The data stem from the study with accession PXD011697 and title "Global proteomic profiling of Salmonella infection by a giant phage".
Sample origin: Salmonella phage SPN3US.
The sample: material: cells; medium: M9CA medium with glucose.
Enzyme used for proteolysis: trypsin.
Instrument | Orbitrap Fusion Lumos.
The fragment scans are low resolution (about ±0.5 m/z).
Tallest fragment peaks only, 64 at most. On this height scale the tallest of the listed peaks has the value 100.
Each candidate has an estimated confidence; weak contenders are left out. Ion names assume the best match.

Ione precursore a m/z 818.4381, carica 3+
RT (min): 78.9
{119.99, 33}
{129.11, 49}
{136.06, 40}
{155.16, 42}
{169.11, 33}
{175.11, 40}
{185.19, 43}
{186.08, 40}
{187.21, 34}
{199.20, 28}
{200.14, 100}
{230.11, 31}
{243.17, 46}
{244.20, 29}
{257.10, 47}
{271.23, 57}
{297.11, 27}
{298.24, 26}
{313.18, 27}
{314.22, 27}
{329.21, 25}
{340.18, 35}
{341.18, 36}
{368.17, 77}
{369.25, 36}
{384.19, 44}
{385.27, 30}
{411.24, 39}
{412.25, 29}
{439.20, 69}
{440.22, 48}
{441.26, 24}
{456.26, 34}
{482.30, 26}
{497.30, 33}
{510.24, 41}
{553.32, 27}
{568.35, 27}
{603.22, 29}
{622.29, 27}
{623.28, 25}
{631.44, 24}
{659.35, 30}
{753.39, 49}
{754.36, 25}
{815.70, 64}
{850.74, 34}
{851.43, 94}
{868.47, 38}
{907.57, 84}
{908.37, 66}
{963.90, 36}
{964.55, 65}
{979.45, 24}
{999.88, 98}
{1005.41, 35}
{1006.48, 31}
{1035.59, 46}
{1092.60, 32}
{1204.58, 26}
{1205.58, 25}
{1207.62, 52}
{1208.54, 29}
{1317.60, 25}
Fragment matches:
200.14  b3
999.88  y18++
907.57  y16++
815.70  y14++
271.23  b4
753.39  y6 or b9
129.11  b2
440.22  y3
510.24  b7-NH3
175.11  y1
868.47  y7
963.90  y17++
1005.41  y8
850.74  y15++ or b18++
456.26  b6
659.35  y11++
553.32  y4
622.29  b8-H2O
1204.58  y10
1317.60  y11
Call: AGAANAALLAAQILAQHDAELHQR (99%)
Calculated mass: 2452.2935 Da
Matched intensity: 36%
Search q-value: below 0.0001